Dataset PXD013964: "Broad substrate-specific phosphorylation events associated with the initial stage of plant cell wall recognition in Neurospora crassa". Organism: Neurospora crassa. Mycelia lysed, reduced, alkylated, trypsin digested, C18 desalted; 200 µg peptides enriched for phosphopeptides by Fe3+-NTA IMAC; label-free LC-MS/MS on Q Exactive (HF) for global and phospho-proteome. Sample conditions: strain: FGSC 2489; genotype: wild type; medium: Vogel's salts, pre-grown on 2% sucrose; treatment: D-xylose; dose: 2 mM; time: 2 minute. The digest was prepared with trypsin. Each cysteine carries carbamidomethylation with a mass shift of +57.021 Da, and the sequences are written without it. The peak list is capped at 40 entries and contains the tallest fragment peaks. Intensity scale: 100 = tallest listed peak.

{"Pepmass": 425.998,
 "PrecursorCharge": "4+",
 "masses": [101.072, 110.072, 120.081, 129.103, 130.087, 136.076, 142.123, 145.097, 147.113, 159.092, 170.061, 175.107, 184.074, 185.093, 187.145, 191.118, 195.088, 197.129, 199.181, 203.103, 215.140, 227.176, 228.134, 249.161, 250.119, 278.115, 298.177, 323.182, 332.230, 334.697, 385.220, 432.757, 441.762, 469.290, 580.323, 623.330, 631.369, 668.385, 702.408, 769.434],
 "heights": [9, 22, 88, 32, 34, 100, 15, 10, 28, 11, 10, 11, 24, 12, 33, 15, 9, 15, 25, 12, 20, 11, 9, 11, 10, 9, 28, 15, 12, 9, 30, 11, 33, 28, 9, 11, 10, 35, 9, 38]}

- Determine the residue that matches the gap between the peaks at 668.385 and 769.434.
  The distance between the peaks is 101.049, which fits the residue mass of threonine (T), 101.048.

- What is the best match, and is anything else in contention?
  TTLLNYILTAQHGKK (confidence 0.99)

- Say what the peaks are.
  101.072: Q immonium
110.072: H immonium
129.103: y1-H2O
130.087: y1-NH3
136.076: Y immonium
147.113: y1
175.107: a2
185.093: b2-H2O
187.145: TL-CO internal
195.088: HG internal
197.129: TL-H2O internal
199.181: LL-CO internal
203.103: b2
215.140: TL internal
227.176: LL internal
228.134: LN internal
250.119: NY-CO internal
278.115: NY internal
298.177: b3-H2O
323.182: HGK internal
332.230: y3
334.697: y6++
385.220: y7++
432.757: y8-H2O++
441.762: y8++
469.290: y4
580.323: y5-NH3
668.385: y6
769.434: y7

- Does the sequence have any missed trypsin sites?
  Yes, 1: after K14.